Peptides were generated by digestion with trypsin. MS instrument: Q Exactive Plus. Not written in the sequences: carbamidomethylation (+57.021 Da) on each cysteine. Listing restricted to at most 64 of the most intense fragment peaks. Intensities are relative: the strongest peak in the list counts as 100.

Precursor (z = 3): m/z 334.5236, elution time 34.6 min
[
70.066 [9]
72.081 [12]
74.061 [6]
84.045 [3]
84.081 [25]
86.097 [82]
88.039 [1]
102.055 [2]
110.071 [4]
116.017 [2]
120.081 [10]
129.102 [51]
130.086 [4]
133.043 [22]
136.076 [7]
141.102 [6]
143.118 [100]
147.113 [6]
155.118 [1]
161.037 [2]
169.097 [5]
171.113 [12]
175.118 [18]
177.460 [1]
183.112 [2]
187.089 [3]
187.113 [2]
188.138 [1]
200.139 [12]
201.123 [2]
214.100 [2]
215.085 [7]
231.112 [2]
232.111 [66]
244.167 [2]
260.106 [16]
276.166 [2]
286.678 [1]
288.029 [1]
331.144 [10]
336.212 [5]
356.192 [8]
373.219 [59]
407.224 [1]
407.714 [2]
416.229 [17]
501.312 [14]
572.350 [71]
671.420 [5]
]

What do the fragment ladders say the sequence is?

From precursor m/z 334.5236 and charge 3+, the neutral mass comes to 1000.549 Da.

In the y series, reading runs from the C-terminus and begins at water plus a proton (19.018):
y1 175.118: +156.100 = R
y2 276.166: +101.048 = T
y3 373.219: +97.053 = P
y4 501.312: +128.093 = K
y5 572.350: +71.038 = A
y6 671.420: +99.070 = V
Last y -> MH+ (whole peptide): 330.14 = a gap, left open

Here is the b series, read from the N-terminus and starting from a proton (1.007):
b2 171.113: +170.106 = possibly A + V, or G + L/I (order not shown)
b3 331.144: +160.031 = C(+57.02)

That gives (170.106 Da)CVAKPTR; these steps do not settle the rest.

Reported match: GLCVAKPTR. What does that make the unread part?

170.106: GL, 170.106 by calculation
Its calculated mass is 1000.549 Da, and the precursor gives 1000.549.

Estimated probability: 0.99
Peak assignments:
70.066	imm(P)
72.081	imm(V)
74.061	imm(T)
84.081	imm(K-NH3)
86.097	imm(L/I)
133.043	imm(C(cam))
143.118	a2
171.113	b2
175.118	y1
187.113	y3 2+
200.139	internal AK
232.111	internal CV-CO
260.106	internal CV
276.166	y2
286.678	y5 2+
331.144	b3
336.212	y6 2+
356.192	y3-NH3
373.219	y3
407.224	y7-H2O 2+
407.714	y7-NH3 2+
416.229	y7 2+
501.312	y4
572.350	y5
671.420	y6